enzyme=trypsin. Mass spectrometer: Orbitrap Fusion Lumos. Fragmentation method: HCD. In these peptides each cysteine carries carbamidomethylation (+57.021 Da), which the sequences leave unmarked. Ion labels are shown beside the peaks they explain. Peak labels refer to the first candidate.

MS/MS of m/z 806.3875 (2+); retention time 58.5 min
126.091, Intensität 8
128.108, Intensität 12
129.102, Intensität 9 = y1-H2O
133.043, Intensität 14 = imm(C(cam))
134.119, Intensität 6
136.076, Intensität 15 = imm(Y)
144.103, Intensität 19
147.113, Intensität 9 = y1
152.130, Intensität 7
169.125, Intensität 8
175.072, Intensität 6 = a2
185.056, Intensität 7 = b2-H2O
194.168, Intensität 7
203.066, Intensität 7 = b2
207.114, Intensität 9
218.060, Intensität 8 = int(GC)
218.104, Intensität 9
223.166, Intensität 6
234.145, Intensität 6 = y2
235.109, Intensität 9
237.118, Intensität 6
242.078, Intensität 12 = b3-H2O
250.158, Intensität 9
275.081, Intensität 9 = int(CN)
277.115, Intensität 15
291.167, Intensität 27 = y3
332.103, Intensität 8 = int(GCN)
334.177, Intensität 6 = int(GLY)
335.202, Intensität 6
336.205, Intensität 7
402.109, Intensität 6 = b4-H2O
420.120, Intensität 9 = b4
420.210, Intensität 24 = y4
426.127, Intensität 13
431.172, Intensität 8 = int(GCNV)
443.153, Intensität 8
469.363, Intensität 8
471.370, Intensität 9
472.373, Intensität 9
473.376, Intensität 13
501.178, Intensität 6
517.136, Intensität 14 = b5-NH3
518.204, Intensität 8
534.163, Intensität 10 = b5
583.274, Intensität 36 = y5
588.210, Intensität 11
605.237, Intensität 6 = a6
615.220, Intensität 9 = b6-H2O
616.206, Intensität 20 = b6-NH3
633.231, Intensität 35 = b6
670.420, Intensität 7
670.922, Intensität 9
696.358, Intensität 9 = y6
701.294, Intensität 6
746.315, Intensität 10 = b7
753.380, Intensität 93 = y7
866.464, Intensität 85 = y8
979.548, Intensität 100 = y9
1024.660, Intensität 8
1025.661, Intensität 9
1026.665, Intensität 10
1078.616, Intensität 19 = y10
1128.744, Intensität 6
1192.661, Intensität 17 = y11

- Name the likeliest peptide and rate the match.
  DSGCNVIIGLYEGSK
Chance of being right: 0.99

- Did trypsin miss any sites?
  Missed sites: 0.

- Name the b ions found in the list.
  b2, b4, b5, b6 and b7.

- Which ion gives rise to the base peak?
  That's y9 at m/z 979.548, in other words the last 9 residues (IIGLYEGSK), charge 1+.

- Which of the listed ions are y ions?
  y1, y2, y3, y4, y5, y6, y7, y8, y9, y10 and y11.